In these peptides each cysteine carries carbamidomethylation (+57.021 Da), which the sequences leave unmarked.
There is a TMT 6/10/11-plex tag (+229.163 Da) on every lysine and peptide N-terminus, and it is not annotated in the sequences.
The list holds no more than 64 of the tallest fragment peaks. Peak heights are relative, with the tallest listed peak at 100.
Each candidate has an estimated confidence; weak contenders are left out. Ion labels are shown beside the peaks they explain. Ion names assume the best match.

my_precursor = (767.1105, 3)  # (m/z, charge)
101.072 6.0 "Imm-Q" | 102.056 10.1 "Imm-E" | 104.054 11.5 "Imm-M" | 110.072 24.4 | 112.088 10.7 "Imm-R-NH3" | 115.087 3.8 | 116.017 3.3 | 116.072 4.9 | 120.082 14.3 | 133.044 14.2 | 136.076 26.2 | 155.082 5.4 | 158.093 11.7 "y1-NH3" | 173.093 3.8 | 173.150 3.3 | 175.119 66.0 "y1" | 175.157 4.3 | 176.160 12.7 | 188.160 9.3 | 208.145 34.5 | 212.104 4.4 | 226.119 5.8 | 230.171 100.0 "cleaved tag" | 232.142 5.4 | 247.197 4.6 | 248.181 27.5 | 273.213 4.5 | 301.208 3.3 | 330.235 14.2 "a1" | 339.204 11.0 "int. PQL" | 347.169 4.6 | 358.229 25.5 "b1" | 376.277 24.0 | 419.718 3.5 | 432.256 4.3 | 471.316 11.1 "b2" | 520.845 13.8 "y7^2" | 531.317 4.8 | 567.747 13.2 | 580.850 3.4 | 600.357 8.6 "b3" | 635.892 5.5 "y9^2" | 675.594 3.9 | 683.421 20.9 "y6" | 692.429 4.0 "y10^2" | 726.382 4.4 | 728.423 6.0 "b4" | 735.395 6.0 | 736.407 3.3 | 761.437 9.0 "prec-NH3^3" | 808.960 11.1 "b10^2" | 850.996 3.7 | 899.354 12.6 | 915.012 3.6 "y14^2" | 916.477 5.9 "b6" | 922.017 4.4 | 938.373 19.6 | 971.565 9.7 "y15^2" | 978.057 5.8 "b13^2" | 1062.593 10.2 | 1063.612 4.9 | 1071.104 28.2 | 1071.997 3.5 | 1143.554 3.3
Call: QLEQMGLTEKPQLVAR, 0.99
PTMs: only the fixed ones
Chemical formula: C95[13C]8H177N25[15N]2O29S
Monoisotopic mass: 2298.3135 Da
Share of listed intensity explained: 50%
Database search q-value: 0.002
Protein: Synaptojanin-1 (SYNJ1, A0A669EJG4)
Residues: 407-422
Neutral mass: 2298.310 Da
Order not fixed by the main ion series: M5-G6, T8-E9, P11-L13, V14-A15

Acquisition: Species sampled: Oreochromis niloticus niloticus. Nile tilapia were infected with a virulent Streptococcus agalactiae strain (HN016) or its attenuated passage-derived strain (YM001), alongside uninfected controls, to study how the pathogen causes acute meningitis. Host tissues were analysed by TMT-labelled quantitative proteomics with high-pH peptide fractionation. Recorded for this sample: fraction: 5. Protein cleavage by trypsin. The instrument in this experiment was Q Exactive; ions were fragmented by HCD.